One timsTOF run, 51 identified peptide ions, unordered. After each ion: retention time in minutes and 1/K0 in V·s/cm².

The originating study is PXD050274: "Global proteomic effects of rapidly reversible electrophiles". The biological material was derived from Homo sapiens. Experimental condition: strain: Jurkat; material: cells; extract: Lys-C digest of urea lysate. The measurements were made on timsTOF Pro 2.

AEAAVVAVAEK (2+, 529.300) RT 23.7 min; 1/K0 = 0.854
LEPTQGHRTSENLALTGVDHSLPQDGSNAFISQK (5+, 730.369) RT 30.8 min; 1/K0 = 0.967
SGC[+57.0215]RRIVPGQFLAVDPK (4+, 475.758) RT 29.5 min; 1/K0 = 0.771
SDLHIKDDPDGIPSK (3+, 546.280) RT 22.6 min; 1/K0 = 0.833
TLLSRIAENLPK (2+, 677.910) RT 36.9 min; 1/K0 = 1.023
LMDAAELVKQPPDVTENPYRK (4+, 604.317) RT 31.8 min; 1/K0 = 0.910
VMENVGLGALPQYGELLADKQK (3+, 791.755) RT 40.5 min; 1/K0 = 0.999
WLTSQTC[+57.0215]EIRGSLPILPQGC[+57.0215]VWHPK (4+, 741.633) RT 38.9 min; 1/K0 = 1.007
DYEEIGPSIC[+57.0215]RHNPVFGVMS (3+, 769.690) RT 38.2 min; 1/K0 = 0.879
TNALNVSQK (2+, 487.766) RT 18.0 min; 1/K0 = 0.788
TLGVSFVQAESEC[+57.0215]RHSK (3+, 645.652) RT 27.0 min; 1/K0 = 0.880
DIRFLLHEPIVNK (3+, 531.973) RT 35.5 min; 1/K0 = 0.810
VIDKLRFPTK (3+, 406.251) RT 24.8 min; 1/K0 = 0.722
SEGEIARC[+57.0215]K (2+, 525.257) RT 12.5 min; 1/K0 = 0.814
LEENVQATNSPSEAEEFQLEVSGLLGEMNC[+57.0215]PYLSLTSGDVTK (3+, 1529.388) RT 55.2 min; 1/K0 = 1.222
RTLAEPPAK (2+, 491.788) RT 15.6 min; 1/K0 = 0.855
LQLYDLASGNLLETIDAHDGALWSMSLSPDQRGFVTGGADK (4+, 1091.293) RT 51.1 min; 1/K0 = 1.131
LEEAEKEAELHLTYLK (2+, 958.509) RT 30.5 min; 1/K0 = 1.158
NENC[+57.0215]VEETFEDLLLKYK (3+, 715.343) RT 47.2 min; 1/K0 = 0.962
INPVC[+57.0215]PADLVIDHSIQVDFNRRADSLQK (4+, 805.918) RT 38.1 min; 1/K0 = 0.996
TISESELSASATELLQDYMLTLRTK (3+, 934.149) RT 52.6 min; 1/K0 = 1.071
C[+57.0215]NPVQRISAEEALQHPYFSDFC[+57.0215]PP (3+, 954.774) RT 40.2 min; 1/K0 = 0.980
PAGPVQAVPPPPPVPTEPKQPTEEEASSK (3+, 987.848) RT 29.1 min; 1/K0 = 1.015
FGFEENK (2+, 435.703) RT 25.0 min; 1/K0 = 0.739
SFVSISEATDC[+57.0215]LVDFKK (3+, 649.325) RT 39.9 min; 1/K0 = 0.865
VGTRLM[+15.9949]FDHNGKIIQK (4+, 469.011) RT 19.7 min; 1/K0 = 0.763
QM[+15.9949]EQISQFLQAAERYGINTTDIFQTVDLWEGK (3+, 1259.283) RT 55.9 min; 1/K0 = 1.155
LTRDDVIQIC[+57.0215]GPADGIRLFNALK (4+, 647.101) RT 42.3 min; 1/K0 = 0.917
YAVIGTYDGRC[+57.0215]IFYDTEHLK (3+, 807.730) RT 35.7 min; 1/K0 = 1.017
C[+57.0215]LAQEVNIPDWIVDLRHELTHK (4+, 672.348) RT 47.3 min; 1/K0 = 0.856
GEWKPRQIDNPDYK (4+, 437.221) RT 21.9 min; 1/K0 = 0.761
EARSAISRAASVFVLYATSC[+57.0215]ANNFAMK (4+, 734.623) RT 47.1 min; 1/K0 = 0.990
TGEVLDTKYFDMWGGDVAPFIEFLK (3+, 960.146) RT 55.4 min; 1/K0 = 1.006
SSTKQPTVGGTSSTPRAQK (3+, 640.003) RT 13.9 min; 1/K0 = 0.875
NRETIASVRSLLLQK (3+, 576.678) RT 31.8 min; 1/K0 = 0.875
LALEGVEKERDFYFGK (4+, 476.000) RT 33.1 min; 1/K0 = 0.801
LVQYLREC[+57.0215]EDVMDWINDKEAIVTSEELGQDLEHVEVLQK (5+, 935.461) RT 49.6 min; 1/K0 = 1.059
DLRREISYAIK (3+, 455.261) RT 29.0 min; 1/K0 = 0.738
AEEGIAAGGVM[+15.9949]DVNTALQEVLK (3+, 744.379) RT 46.2 min; 1/K0 = 0.965
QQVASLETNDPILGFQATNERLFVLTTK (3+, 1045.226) RT 45.0 min; 1/K0 = 1.086
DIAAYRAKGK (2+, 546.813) RT 15.0 min; 1/K0 = 0.848
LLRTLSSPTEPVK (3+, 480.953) RT 24.9 min; 1/K0 = 0.818
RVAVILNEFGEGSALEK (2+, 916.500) RT 34.7 min; 1/K0 = 1.127
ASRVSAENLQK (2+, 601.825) RT 15.8 min; 1/K0 = 0.871
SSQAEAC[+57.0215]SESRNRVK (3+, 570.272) RT 12.0 min; 1/K0 = 0.778
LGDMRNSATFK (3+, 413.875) RT 21.7 min; 1/K0 = 0.711
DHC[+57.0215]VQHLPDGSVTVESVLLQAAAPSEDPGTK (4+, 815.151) RT 39.9 min; 1/K0 = 1.056
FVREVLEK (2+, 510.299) RT 21.9 min; 1/K0 = 0.827
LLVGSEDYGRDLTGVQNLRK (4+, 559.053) RT 31.3 min; 1/K0 = 0.808
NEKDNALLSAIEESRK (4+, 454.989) RT 30.4 min; 1/K0 = 0.774
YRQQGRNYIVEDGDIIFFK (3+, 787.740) RT 35.0 min; 1/K0 = 0.927